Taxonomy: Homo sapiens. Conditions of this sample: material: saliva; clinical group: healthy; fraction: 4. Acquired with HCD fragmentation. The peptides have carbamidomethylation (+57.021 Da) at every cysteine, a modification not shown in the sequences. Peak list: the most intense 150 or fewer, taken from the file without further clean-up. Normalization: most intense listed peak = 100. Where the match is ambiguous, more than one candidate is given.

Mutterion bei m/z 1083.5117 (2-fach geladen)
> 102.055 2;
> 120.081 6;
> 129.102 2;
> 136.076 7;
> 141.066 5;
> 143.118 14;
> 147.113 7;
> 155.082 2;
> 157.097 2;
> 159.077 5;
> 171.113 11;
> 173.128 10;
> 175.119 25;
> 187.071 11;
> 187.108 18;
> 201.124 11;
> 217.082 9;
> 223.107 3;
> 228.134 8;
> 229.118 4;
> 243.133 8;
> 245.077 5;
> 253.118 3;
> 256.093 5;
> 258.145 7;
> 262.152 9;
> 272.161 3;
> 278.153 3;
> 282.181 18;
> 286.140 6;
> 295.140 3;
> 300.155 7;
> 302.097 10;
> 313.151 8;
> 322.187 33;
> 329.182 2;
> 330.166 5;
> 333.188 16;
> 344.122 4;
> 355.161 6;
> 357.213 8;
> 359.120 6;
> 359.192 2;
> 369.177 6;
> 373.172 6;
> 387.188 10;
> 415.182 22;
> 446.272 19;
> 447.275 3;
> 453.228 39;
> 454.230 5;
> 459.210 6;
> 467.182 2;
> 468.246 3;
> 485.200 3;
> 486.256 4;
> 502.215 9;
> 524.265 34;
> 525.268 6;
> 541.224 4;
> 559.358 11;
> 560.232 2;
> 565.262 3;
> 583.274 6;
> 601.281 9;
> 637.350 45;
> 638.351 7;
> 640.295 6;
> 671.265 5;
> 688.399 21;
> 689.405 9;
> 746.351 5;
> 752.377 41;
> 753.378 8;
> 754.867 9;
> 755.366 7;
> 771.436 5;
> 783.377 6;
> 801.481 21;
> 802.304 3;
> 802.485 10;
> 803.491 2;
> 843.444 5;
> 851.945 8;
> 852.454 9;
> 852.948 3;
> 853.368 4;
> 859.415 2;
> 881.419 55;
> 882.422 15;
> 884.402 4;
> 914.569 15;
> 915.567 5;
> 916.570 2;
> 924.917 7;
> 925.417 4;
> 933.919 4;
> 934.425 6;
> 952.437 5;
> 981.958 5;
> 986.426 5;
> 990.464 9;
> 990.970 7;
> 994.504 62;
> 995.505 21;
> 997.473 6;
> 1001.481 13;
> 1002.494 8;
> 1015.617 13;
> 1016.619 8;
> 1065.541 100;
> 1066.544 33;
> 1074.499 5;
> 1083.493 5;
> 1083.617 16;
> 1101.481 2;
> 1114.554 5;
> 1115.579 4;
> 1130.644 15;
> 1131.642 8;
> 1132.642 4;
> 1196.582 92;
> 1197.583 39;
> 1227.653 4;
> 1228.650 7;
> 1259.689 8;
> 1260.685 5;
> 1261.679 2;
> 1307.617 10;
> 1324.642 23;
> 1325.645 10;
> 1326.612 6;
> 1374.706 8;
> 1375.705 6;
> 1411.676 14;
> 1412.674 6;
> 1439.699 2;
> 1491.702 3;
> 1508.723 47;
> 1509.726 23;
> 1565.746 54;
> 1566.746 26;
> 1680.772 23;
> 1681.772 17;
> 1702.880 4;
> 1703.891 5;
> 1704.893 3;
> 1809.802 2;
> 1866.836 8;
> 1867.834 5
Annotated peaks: immonium E at 102.055, immonium F at 120.081, int IG-CO at 143.118, int GP at 155.082, int GE-CO at 159.077, int IG at 171.113, int SI-CO at 173.128, y(1) at 175.119, int GE at 187.071, b(2) at 187.108, int SI at 201.124, int ED-CO at 217.082, int DL at 229.118, int LE at 243.133, int ED at 245.077, int SIG at 258.145, b(3)-H2O at 282.181, int PSQ-H2O at 295.140, int IGE at 300.155, int GED at 302.097, int PSQ at 313.151, y(2) at 322.187, b(4) at 357.213, int GEDG at 359.120, int SIGE at 387.188, int IGED at 415.182, y(3) at 453.228, y(3) iso1 at 454.230, b(5)-H2O at 468.246, b(5) at 486.256, y(4) at 524.265, y(4) iso1 at 525.268, b(6)-H2O at 583.274, b(6) at 601.281, y(5) at 637.350, y(5) iso1 at 638.351, b(7)-H2O at 640.295, y(13)-NH3++ at 746.351, y(6) at 752.377, y(6) iso1 at 753.378, y(13)++ at 754.867, y(13)++ iso1 at 755.366, y(14)++ at 783.377, y(7) at 881.419, y(7) iso1 at 882.422, y(17)-H2O++ at 924.917, y(17)-H2O++ iso1 at 925.417, y(17)++ at 933.919, y(17)++ iso1 at 934.425, b(10)-H2O at 952.437, y(18)-NH3++ at 981.958, y(18)++ at 990.464, y(18)++ iso1 at 990.970, y(8) at 994.504, y(8) iso1 at 995.505, y(9) at 1065.541, y(9) iso1 at 1066.544, prec-H2O++ at 1074.499, b(11) at 1101.481, y(10) at 1196.582, y(10) iso1 at 1197.583, y(11)-NH3 at 1307.617, y(11) at 1324.642, y(11) iso1 at 1325.645, y(12) at 1411.676, y(12) iso1 at 1412.674, y(13)-NH3 at 1491.702, y(13) at 1508.723, y(13) iso1 at 1509.726, y(14) at 1565.746, y(14) iso1 at 1566.746, y(15) at 1680.772, y(15) iso1 at 1681.772, y(16) at 1809.802, y(17) at 1866.836, y(17) iso1 at 1867.834
Interpretation: VSIGEDGPSQMALEDLAMFR
Confidence in the match: 99%
Not ruled out: none
Elemental formula: C92H148N24O32S2; Precursor error: -2.1 ppm; Matched intensity: 73%; Cleavages seen: 18 of 19